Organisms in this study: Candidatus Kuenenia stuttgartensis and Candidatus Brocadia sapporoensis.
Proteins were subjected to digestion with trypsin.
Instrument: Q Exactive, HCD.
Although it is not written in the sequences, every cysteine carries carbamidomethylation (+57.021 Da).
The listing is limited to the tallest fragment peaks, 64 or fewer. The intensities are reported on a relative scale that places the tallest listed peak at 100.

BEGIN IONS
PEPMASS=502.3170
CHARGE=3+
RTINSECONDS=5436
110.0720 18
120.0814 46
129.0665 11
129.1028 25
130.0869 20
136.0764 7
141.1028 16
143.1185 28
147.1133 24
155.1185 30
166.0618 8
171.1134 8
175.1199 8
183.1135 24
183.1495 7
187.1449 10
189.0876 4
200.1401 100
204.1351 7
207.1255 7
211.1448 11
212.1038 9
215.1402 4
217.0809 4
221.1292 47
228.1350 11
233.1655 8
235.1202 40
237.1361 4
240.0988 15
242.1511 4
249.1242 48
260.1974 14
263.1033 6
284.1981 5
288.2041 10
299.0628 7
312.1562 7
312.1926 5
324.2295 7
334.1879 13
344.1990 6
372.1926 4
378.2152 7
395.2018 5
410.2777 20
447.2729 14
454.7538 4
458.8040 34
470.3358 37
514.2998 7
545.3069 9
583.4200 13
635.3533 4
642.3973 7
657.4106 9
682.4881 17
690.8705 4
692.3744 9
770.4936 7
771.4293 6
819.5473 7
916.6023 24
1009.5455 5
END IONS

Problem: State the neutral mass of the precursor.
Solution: Using (m/z − 1.00728) × 3, the mass is 1503.929 Da.

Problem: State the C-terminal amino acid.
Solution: K = lysine.

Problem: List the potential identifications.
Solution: {"NITFIPHVLPLLK": 0.99}

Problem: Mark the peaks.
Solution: 110.07 [imm H] | 120.08 [imm F] | 129.10 [y1-18] | 130.09 [y1-17] | 147.11 [y1] | 183.15 [int. IP-28] | 187.14 [y3^2] | 200.14 [a2] | 207.13 [int. PH-28] | 211.14 [int. IP] | 215.14 [int. IT] | 221.13 [int. TF-28] | 228.14 [b2] | 235.12 [int. PH] | 237.14 [int. HV] | 249.12 [int. TF] | 260.20 [y2] | 312.16 [b3-17] | 324.23 [int. LPL] | 334.19 [int. PHV] | 410.28 [y7^2] | 447.27 [int. IPHV] | 458.80 [y8^2] | 470.34 [y4] | 583.42 [y5] | 657.41 [int. PHVLPL] | 682.49 [y6] | 819.55 [y7] | 916.60 [y8]

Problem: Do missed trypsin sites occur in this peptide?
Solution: None were missed.